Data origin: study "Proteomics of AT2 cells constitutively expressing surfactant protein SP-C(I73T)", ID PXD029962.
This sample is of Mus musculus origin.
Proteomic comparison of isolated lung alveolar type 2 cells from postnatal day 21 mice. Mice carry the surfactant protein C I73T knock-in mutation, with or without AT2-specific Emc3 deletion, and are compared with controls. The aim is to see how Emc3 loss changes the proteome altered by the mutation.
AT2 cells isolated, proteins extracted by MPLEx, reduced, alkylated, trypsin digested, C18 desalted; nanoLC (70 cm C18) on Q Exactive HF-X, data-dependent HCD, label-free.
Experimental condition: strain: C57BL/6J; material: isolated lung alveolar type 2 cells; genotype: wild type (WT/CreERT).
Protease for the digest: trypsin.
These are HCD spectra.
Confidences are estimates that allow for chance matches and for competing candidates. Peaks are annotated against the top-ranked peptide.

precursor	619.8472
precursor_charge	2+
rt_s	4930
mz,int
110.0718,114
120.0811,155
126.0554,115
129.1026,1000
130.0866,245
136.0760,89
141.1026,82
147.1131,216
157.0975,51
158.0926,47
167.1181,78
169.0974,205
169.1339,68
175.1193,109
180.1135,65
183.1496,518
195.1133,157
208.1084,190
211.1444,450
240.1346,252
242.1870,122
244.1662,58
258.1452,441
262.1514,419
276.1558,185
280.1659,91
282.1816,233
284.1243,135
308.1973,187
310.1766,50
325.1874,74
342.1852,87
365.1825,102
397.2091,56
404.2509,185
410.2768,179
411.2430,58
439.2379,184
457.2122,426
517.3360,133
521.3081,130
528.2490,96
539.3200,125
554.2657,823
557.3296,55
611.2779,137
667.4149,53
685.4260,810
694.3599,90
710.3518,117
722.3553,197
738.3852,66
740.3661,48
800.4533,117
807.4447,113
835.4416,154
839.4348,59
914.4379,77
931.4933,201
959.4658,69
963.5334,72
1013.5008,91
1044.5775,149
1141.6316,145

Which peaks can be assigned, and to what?
y1 +K at 147.11, y2 +E at 276.16, y3 +K at 404.25, y4 +L at 517.34, y6 +PA at 685.43, y7 +D at 800.45, y8 +M at 931.49, y9 +L at 1044.58, y10 +P at 1141.63, b2 +PP at 195.11, b3 +L at 308.20, b4 +M at 439.24, b5 +D at 554.27, b7 +PA at 722.36, b8 +L at 835.44, b9 +K at 963.53, y1-H2O at 129.10, y1-NH3 at 130.09, y2-H2O at 258.15, y6-H2O at 667.41, a2 at 167.12, a4 at 411.24, a7 at 694.36, a8 at 807.44, PA-CO internal at 141.10, PA internal at 169.10, PL-CO internal at 183.15, PL internal at 211.14, LK internal at 242.19, PAL internal at 282.18, DPA internal at 284.12, PLM internal at 342.19, DPAL internal at 397.21, PALK internal at 410.28, PLMD internal at 457.21, PALKE internal at 539.32

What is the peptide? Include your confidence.
PPLMDPALKEK
Confidence in the match: 0.99

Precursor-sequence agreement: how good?
m/z (calc) = 619.8443; error = +4.7 ppm.

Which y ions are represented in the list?
y1, y2, y3, y4, y6, y7, y8, y9 and y10.

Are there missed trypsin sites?
1; cleavage was missed after K9.